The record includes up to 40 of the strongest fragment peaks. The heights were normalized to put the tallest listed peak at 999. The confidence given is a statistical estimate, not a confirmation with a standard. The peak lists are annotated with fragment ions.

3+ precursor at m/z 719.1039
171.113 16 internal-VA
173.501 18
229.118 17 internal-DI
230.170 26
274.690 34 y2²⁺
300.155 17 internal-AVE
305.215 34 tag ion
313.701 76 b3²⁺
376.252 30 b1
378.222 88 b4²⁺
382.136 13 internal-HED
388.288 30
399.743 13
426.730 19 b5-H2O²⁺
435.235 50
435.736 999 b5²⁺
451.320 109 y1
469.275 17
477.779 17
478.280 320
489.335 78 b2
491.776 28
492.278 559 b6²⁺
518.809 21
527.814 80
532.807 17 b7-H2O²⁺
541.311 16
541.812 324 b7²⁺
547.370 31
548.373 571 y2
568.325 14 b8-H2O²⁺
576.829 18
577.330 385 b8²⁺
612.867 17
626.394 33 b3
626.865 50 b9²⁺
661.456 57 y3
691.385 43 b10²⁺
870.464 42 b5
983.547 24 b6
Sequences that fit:
1. [TMTpro]-AIHEDIVAVELLPK[TMTpro]	99%
Elemental formula: C87[13C]14H169N19[15N]4O27; Precursor mass error: -0.5 ppm; Intensity explained: 84%; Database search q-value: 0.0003; Protein: DIS3 homolog, exosome endoribonuclease and 3'-5' exoribonuclease (Dis3, F7EPZ4); Residues: 354-367; Species: Rattus norvegicus; Precursor neutral mass: 2154.290 Da; Order taken from the database: none

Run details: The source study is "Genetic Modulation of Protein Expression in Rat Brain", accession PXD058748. The sample is from Rattus norvegicus. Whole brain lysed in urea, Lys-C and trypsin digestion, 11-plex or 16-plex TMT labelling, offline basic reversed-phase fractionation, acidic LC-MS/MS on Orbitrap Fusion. Digest: trypsin. The instrument in this experiment was Orbitrap Fusion; ions were fragmented by HCD.